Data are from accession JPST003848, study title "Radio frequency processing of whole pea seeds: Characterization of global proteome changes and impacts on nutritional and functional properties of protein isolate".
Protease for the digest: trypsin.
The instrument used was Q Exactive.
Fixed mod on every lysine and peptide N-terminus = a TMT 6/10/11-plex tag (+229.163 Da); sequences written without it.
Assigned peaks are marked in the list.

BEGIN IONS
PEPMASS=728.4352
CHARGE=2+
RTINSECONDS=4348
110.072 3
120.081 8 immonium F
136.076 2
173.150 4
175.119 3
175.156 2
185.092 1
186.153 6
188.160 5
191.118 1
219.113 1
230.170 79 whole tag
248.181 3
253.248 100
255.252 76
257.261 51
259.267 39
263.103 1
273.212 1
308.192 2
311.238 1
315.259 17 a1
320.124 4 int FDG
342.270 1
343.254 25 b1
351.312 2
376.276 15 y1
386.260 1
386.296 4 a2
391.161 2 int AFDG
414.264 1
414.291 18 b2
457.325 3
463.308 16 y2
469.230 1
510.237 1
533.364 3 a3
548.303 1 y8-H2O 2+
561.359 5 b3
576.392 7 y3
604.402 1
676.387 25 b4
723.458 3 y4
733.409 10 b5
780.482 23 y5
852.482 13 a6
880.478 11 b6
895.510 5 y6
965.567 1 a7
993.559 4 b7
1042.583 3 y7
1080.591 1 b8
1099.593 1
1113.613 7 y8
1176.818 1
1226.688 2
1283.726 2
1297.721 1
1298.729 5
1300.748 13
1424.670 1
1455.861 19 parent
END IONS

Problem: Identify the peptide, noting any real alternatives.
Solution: LAFDGFLSK (prob. 99%)

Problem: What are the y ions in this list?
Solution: y1, y2, y3, y4, y5, y6, y7 and y8.

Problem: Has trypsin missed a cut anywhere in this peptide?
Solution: The peptide contains none.

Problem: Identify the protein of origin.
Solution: Probable 6-phosphogluconolactonase (KIW84_052301, A0A9D4WRB9, Pisum sativum), residues 146 to 154; the same sequence is also encoded elsewhere (other genes: 1).

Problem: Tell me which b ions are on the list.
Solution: b1, b2, b3, b4, b5, b6, b7 and b8.